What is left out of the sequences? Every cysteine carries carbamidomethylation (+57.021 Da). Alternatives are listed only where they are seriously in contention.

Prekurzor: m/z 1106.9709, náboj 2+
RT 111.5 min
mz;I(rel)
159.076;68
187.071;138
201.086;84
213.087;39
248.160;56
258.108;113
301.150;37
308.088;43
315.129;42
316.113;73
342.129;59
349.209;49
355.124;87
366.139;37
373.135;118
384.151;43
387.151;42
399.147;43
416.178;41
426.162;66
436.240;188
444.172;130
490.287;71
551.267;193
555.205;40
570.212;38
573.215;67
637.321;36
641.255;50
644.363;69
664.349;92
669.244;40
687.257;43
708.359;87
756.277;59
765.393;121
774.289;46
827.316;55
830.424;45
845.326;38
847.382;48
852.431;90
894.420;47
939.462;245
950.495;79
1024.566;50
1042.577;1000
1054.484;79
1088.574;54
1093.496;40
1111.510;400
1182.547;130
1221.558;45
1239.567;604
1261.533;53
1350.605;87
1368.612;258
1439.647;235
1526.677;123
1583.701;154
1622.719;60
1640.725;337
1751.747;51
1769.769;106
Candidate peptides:
* DAEGAEGGSAEGAGDSSTLDSTTK, almost certain
Modifications: none; Calculated mass: 2211.9251 Da; Cleavages seen: 21 of 23; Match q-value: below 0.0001; Species: Danio rerio; Precursor neutral mass: 2211.927 Da; Residues whose order the peaks leave open: D1-A2, T23-K24
Peak annotations: y13 = 1239.567 | y11 = 1111.510 | y18 = 1640.725 | y14 = 1368.612 | y9 = 939.462 | y15 = 1439.647 | y5 = 551.267 | y4 = 436.240 | y17 = 1583.701 | b2 = 187.071 | b5 = 444.172 | y12 = 1182.547 | y16 = 1526.677 | y7 = 765.393 | b4 = 373.135 | internal AEG = 258.108 | y19 = 1769.769 | y6 = 664.349 | y8 = 852.431 | y14-H2O = 1350.605 | b4-H2O = 355.124 | internal AE = 201.086 | y10 = 1054.484 | b3 = 316.113 | a2 = 159.076 | b6 = 573.215 | b5-H2O = 426.162 | y18-H2O = 1622.719 | b9-H2O = 756.277 | y2 = 248.160 | b10-H2O = 827.316 | y19-H2O = 1751.747 | y3 = 349.209 | b9 = 774.289 | y13-H2O = 1221.558 | b8 = 687.257 | internal EGAE = 387.151 | internal GAEG = 315.129 | a5 = 416.178 | y11-H2O = 1093.496 | b6-H2O = 555.205 | b8-H2O = 669.244 | b10 = 845.326

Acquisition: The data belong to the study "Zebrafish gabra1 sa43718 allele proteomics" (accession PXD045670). The sample was taken from Danio rerio. The sample: material: whole brain homogenate. The protease used was trypsin. Acquisition was done on Q Exactive.